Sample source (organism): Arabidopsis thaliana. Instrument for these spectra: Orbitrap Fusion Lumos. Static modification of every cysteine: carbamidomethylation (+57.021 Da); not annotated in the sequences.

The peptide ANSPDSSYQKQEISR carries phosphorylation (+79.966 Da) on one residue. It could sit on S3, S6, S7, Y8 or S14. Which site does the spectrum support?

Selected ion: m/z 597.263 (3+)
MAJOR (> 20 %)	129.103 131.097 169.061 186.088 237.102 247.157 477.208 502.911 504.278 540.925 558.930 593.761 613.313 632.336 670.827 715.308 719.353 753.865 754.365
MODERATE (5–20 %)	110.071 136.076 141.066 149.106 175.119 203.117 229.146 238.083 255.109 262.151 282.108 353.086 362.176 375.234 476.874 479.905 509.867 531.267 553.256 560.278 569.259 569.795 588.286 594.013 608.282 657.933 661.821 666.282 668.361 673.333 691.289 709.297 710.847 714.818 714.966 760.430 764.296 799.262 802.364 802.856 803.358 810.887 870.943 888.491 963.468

The modified residue is S3: ANS(+79.97)PDSSYQKQEISR. The ions y10++ at 613.313, y11++ at 670.827 and y12++ at 719.353 fit S3 and not S6. Checked against y10++ at 613.313, y11++ at 670.827 and y12++ at 719.353: S3 fits, no fit for S7. Supporting ion data: y10++ at 613.313, y11++ at 670.827 and y12++ at 719.353. Fit: S3, not Y8.

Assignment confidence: high
Labelled peaks:
- immonium Y, 136.076
- b2-NH3, 169.061
- y1, 175.119
- b2, 186.088
- b3-H3PO4, 255.109
- y2, 262.151
- b3, 353.086
- y3, 375.234
- y12+++, 479.905
- y4, 504.278
- y9++, 569.795
- y10++, 613.313
- y5, 632.336
- y11-H2O++, 661.821
- y11++, 670.827
- y12++, 719.353
- y13-H3PO4++, 753.865
- y13-H3PO4++ isotope, 754.365
- y6, 760.430
- y13++, 802.856
- y13++ isotope, 803.358
- y14-H3PO4++, 810.887
- y7, 888.491